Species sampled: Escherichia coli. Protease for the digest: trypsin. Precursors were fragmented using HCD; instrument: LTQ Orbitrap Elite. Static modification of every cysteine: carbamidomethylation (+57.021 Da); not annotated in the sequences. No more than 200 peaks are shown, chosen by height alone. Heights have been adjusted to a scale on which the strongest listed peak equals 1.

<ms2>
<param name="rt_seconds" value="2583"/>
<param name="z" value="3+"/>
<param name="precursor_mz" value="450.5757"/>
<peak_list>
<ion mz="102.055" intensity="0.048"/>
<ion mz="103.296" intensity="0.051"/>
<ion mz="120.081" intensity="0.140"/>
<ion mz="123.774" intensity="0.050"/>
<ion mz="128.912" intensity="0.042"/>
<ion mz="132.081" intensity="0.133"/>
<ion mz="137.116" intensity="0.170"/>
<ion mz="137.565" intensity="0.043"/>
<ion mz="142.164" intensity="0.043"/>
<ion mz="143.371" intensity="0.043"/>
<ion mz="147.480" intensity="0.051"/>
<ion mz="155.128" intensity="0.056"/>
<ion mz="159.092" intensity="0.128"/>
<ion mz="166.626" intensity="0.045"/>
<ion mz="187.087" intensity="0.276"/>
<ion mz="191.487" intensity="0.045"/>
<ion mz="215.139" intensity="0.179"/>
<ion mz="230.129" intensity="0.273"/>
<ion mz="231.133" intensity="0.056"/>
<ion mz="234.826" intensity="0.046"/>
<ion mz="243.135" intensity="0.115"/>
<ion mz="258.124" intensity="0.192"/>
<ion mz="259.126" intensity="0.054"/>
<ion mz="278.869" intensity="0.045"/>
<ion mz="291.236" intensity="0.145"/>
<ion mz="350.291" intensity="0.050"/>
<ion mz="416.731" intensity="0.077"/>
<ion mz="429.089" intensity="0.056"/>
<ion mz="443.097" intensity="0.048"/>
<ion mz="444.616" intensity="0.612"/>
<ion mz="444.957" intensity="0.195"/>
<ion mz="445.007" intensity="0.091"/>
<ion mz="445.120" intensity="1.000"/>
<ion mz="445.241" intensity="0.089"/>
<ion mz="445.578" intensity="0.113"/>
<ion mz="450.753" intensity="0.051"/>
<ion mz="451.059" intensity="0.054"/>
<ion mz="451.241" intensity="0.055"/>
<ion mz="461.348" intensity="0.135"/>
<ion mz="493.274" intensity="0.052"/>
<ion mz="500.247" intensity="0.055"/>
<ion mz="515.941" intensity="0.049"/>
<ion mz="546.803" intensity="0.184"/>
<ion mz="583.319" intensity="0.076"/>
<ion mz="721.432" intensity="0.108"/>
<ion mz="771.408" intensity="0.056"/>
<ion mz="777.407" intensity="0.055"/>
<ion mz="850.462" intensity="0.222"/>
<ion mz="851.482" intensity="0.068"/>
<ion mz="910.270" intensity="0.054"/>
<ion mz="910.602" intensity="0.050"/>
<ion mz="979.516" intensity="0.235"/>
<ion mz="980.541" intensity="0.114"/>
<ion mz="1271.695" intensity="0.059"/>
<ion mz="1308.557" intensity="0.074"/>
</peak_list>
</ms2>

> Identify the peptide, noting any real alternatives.
AWLEEEMGIK[Label:13C(6)15N(2)]K[Label:13C(6)15N(2)], probability 0.99

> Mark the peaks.
230.129 = a2 | 979.516 = y8 | 850.462 = y7 | 258.124 = b2 | 546.803 = y9(2+) | 137.116 = y1-H2O | 291.236 = y2 | 461.348 = y4 | 159.092 = imm W | 721.432 = y6 | 416.731 = y7-H2O(2+) | 231.133 = a2 13C | 155.128 = y1 | 500.247 = b4 | 259.126 = b2 13C | 102.055 = imm E

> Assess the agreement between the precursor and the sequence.
m/z (calc) = 450.5750; error = +1.6 ppm.

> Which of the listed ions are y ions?
y1, y2, y4, y6, y7, y8 and y9.